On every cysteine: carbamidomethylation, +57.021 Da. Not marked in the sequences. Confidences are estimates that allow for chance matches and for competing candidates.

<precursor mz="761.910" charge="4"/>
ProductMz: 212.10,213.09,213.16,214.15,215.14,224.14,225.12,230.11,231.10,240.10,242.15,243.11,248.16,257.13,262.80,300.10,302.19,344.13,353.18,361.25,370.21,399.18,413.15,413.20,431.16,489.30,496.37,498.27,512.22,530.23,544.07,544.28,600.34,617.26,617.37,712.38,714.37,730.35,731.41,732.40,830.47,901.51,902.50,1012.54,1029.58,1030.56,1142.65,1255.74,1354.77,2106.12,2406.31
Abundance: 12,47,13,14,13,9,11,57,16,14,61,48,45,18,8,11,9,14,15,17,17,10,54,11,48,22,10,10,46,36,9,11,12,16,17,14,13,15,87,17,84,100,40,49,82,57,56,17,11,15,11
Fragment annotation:
* 248.16 = y2 +TK
* 361.25 = y3 +L
* 489.30 = y4 +Q
* 617.37 = y5 +Q
* 731.41 = y6 +N
* 830.47 = y7 +V
* 901.51 = y8 +A
* 1029.58 = y9 +Q
* 1142.65 = y10 +L
* 1255.74 = y11 +L
* 231.10 = b2 +ET
* 600.34 = y5-NH3
* 714.37 = y6-NH3
* 1012.54 = y9-NH3
* 213.09 = b2-H2O
* 344.13 = b3-H2O
* 431.16 = b4-H2O
* 530.23 = b5-H2O
* 617.26 = b6-H2O
* 730.35 = b7-H2O
* 212.10 = int(QT-H2O)
* 214.15 = int(QL-CO)
* 215.14 = int(LT)
* 230.11 = int(QT)
* 242.15 = int(QL)
* 243.11 = int(NQ)
* 257.13 = int(QQ)
* 370.21 = int(QLQ)
* 498.27 = int(QLQQ)
Best candidate: ETMSVSLNQTVTQLQQLLQAVNQQLTK isolated at M+1
Conf.: fairly high, 85%
Not ruled out: another sequence or form - very low, 15%
Formula: C129H223N37O45S
From protein: Kinectin (KTN1, Q86UP2)
Position in protein: 1322-1348
Residues the ladder does not order: E1-T2, M3-Q16, T26-K27

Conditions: Species of origin: Homo sapiens. Recorded for this sample: material: cell line; strain: HEYA8. Enzymatic digestion was performed using trypsin. The peptide ions were fragmented by HCD.